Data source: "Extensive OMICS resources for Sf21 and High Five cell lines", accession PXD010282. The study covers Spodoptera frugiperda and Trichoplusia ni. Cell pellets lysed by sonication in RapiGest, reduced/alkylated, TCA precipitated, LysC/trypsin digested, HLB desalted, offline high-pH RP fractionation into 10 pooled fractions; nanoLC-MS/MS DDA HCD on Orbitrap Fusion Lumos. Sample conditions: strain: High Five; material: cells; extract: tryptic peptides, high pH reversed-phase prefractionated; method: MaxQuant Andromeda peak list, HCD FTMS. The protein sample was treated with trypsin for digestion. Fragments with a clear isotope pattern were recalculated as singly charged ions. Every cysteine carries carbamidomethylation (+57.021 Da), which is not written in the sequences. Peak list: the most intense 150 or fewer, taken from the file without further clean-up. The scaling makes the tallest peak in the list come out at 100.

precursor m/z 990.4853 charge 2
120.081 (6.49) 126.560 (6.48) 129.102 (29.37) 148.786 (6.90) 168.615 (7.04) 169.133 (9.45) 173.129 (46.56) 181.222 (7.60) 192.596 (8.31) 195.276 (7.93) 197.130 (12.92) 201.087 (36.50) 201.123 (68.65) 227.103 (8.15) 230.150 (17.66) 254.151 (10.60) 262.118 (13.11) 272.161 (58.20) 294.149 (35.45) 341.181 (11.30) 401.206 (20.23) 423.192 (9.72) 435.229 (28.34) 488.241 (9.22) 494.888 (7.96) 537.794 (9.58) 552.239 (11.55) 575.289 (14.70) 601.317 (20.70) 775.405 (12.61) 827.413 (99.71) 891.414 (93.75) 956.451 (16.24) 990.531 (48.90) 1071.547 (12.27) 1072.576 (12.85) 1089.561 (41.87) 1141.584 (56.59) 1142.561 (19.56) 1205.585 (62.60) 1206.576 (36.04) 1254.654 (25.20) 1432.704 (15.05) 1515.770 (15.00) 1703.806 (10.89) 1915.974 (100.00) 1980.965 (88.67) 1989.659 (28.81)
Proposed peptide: SLAEFNLGKEPELEEM(+15.99)K 0.99
Formula: C86H138N20O31S | Monoisotopic mass: 1978.9558 Da | Mass error: +0.1 ppm | Intensity explained: 62% | Bonds covered: 9 of 16 | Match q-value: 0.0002 | Taxon: Trichoplusia ni
Assignments: y7-CH4SO at 827.413 | y7 at 891.414 | b2 at 201.123 | y10 at 1205.585 | b3 at 272.161 | y10-CH4SO at 1141.584 | a2 at 173.129 | b10 at 1089.561 | internal AE at 201.087 | y2 at 294.149 | y1-H2O at 129.102 | y11-CH4SO at 1254.654 | y5-CH4SO at 601.317 | b4 at 401.206 | y2-CH4SO at 230.150 | y12 at 1432.704 | y13-CH4SO at 1515.770 | internal FN at 262.118 | b7 at 775.405 | b10-H2O at 1071.547 | y4 at 552.239 | b3-H2O at 254.151 | y3 at 423.192 | internal EP at 227.103 | immonium F at 120.081